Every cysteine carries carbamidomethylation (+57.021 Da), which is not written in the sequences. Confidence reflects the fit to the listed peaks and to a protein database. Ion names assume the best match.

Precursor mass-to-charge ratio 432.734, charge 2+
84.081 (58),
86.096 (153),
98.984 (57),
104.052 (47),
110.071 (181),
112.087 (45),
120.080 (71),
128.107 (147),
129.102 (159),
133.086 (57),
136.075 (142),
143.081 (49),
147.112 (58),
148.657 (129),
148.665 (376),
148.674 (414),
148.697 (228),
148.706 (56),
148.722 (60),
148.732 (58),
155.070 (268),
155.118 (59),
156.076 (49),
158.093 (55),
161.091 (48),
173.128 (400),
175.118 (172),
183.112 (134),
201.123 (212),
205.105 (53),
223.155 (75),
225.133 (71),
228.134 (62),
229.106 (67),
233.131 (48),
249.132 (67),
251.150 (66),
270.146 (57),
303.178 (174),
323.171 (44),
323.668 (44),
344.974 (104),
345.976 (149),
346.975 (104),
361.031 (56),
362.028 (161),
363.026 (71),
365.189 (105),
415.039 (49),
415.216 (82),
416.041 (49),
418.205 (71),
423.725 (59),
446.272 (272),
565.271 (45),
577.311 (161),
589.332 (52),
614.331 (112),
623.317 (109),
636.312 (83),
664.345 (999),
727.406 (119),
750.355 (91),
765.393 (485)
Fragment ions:
  86.096 Imm-L/I
  104.052 Imm-M
  112.087 Imm-R-NH3
  158.093 y_1-NH3
  173.128 a_2
  175.118 y_1
  183.112 b_2-H2O
  201.123 b_2
  270.146 b_3-H2O
  323.668 y_6-H2O^2
  423.725 parent-H2O^2
  446.272 y_4
  577.311 y_5
  664.345 y_6
  765.393 y_7
Sequence: VTSMSLAR
Estimated probability: 99%
Alternatives: none in contention
Molecular formula: C35H65N11O12S
Calculated monoisotopic mass: 863.4535 Da
Matched intensity: 39%
Cleavages seen: 5 of 7
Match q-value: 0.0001
Protein: Putative phospholipase B-like 2 (PLBD2, Q8NHP8)
Taxon: Homo sapiens
Residues the ladder does not order: S5-A7
Looks chimeric with: LNAFDQR/2 at m/z 432.22, with b_2 228.134, y_2 303.178, y_3 418.205, y_4 565.271, y_5 636.312, y_6 750.355

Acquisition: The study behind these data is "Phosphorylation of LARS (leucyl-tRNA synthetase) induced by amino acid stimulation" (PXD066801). Species sampled: Homo sapiens. Peptides were generated by digestion with trypsin. Instrument = Orbitrap Eclipse.